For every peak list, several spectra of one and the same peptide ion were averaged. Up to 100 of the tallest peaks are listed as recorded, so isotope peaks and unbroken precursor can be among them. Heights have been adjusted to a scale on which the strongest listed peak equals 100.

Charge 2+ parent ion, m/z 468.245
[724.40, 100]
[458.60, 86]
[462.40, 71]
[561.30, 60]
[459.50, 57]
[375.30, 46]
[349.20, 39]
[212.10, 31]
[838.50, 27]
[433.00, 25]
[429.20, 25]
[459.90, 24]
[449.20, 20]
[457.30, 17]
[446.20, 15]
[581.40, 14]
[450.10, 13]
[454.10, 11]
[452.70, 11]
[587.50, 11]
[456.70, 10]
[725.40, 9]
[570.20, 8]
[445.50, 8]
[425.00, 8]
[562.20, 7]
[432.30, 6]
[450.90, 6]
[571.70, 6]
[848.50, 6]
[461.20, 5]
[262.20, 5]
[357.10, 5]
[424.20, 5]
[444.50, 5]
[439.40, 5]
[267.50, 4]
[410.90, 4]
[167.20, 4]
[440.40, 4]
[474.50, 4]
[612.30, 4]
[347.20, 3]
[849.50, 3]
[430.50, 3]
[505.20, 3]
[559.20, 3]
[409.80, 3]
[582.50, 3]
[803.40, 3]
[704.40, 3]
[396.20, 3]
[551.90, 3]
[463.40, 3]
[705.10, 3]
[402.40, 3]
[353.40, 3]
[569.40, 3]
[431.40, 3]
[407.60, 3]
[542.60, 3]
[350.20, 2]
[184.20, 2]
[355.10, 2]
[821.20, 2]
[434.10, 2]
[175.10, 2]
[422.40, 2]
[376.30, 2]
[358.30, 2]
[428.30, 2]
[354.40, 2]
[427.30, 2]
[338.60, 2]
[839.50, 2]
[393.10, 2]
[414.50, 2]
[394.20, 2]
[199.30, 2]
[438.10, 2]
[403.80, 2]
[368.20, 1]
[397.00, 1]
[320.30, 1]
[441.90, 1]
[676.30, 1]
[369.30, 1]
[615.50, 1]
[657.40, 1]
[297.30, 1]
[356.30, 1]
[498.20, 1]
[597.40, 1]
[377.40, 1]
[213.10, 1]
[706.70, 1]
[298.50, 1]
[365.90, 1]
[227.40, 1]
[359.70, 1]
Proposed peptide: NPYVLSDK, 0.99
Modified residues: none
Intensity explained: 43%
Backbone bonds with an ion: 5 of 7
Source protein: Leucyl-cystinyl aminopeptidase (Lnpep, P97629)
Interpreted peaks: a2 = 184.20 | b2 = 212.10 | y2 = 262.20 | a3 = 347.20 | y3 = 349.20 | y3 iso1 = 350.20 | b3-H2O = 357.10 | b3 = 375.30 | b3 iso1 = 376.30 | b4-NH3 = 457.30 | y4 = 462.40 | y4 iso1 = 463.40 | y5 = 561.30 | y5 iso1 = 562.20 | b5-H2O = 569.40 | y6 = 724.40 | y6 iso1 = 725.40

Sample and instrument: This one is from Rattus norvegicus. Fragmentation mode: CID. MS2 resolution: low (0.5 m/z tolerance).